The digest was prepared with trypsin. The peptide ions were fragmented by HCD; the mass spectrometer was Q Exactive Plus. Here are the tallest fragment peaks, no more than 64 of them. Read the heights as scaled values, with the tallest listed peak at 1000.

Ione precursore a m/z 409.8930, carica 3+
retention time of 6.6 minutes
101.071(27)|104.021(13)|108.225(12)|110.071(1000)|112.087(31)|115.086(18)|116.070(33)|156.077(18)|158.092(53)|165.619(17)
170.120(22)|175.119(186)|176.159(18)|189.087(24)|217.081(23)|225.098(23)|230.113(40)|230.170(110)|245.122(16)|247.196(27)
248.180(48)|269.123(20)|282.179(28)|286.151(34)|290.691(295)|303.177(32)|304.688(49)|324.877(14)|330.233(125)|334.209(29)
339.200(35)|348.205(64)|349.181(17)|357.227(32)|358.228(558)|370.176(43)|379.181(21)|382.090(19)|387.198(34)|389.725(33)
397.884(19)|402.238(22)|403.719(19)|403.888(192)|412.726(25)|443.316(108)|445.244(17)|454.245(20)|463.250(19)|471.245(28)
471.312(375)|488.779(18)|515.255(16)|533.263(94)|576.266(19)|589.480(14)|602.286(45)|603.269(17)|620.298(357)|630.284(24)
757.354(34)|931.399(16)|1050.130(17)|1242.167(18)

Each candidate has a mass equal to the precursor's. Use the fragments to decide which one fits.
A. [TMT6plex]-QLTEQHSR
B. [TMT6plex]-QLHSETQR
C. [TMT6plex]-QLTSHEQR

It's B: [TMT6plex]-QLHSETQR. Number of matched b and y ions: 5 for A, 12 for B and 7 for C.

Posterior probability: 0.99
Fragment ions:
110.071	Imm-H
358.228	b1
471.312	b2
620.298	y5
403.888	precursor-H2O(3+)
175.119	y1
330.233	a1
230.170	intact tag
443.316	a2
533.263	y4
348.205	b4(2+)
158.092	y1-NH3
304.688	b3(2+)
602.286	y5-H2O
370.176	y6-H2O(2+)
230.113	int(TQ)
339.200	b4-H2O(2+)
387.198	y3-NH3
286.151	y2-NH3
757.354	y6
303.177	y2
112.087	Imm-R-NH3
101.071	Imm-Q
412.726	b5(2+)
189.087	int(SE-CO)
217.081	int(SE)
225.098	int(HS)
379.181	y6(2+)
454.245	b6-H2O(2+)
463.250	b6(2+)
403.719	b5-H2O(2+)
603.269	y5-NH3
515.255	y4-H2O